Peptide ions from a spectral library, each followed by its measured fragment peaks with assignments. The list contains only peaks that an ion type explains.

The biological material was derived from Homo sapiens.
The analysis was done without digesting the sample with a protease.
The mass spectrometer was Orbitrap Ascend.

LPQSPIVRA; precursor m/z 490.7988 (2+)
183.150   7.1 (a2)
198.124   2.3 (internal PQ-CO)
211.144   3.5 (b2)
226.119   14.5 (internal PQ)
246.157   2.4 (y2)
313.151   6.7 (internal PQS)
339.203   1.5 (b3)
345.225   1.7 (y3)
425.251   4.8 (y8-H2O++)
555.362   32.6 (y5)
624.383   2.6 (y6-H2O)
642.394   44.4 (y6)
752.441   10.0 (y7-H2O)
753.427   5.5 (y7-NH3)
770.453   37.7 (y7)
850.480   11.3 (y8-NH3)
867.505   100.0 (y8)
980.590   28.2 (prec)
Confidence: 99%